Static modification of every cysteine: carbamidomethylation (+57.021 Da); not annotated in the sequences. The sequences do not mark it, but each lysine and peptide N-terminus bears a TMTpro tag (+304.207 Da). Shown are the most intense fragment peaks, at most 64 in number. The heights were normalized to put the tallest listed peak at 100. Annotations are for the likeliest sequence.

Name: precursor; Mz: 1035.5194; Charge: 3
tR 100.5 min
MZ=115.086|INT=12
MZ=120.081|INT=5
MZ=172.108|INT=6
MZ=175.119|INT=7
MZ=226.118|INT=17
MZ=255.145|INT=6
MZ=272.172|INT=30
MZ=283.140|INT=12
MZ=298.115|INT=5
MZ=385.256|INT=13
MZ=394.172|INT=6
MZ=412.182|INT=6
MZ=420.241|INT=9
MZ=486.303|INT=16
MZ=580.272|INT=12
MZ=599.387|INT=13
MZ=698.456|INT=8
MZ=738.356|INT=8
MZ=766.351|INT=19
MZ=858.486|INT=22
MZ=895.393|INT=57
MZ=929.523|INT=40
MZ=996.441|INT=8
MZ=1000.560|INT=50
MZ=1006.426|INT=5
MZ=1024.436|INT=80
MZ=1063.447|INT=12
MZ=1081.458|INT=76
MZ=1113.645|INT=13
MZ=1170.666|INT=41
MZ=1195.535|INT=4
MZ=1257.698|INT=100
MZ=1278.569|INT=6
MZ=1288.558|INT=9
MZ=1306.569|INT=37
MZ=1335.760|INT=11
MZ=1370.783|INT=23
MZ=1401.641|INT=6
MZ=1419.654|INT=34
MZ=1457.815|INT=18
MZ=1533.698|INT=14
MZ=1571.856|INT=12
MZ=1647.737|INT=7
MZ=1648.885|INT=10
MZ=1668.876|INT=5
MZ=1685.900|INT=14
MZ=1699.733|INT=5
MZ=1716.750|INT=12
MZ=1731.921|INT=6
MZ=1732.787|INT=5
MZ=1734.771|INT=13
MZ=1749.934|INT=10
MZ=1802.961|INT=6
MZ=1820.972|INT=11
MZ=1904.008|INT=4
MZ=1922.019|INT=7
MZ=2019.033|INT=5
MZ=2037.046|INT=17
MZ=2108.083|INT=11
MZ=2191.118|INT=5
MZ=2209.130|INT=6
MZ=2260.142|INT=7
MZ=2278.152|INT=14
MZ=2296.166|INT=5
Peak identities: 175.119 y1 +R | 272.172 y2 +P | 385.256 y3 +L | 486.303 y4 +T | 599.387 y5 +L | 698.456 y6 +V | 858.486 y7 +C | 929.523 y8 +A | 1000.560 y9 +A | 1113.645 y10 +L | 1170.666 y11 +G | 1257.698 y12 +S | 1370.783 y13 +I | 1457.815 y14 +S | 1571.856 y15 +N | 1685.900 y16 +N | 420.241 b1 +D | 580.272 b2 +C | 766.351 b3 +W | 895.393 b4 +E | 1024.436 b5 +E | 1081.458 b6 +G | 1306.569 b8 +PQ | 1419.654 b9 +L | 1533.698 b10 +N | 1647.737 b11 +N | 1734.771 b12 +S | 255.145 y2-17 | 1668.876 y16-17 | 1006.426 b5-18 | 1063.447 b6-18 | 1288.558 b8-18 | 1401.641 b9-18 | 1716.750 b12-18 | 738.356 a3 | 996.441 a5 | 1278.569 a8 | 226.118 int. PQ | 283.140 int. GPQ | 412.182 int. EGPQ
Potential peptides:
#1 DCWEEGPQLNNSISGLAACVLTLPR: 0.99
PTMs: only the fixed ones
Elemental formula: C127[13C]7H215N35[15N]2O43S2
Calculated monoisotopic mass: 3103.5391 Da
Precursor mass error: -0.9 ppm
Bond coverage: 23 of 24
Protein: Kelch-like protein 22 (Klhl22, D3ZZC3)
Position in protein: 571-595
Species: Rattus norvegicus
Neutral mass: 3103.536 Da
Residues the ladder does not order: P7-Q8

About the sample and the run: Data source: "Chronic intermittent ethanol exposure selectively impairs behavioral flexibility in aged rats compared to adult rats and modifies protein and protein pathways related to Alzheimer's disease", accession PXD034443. Sample: Rattus norvegicus. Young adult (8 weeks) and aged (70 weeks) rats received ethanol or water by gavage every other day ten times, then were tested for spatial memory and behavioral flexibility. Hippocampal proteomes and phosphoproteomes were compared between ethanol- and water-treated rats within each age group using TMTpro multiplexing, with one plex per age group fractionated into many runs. Experimental condition: material: hippocampus; time: aged (70 weeks old at start); tmt mix: ethanol gavage and water gavage rats; fraction: 6. For digestion, trypsin was used. The instrument used was Q Exactive HF.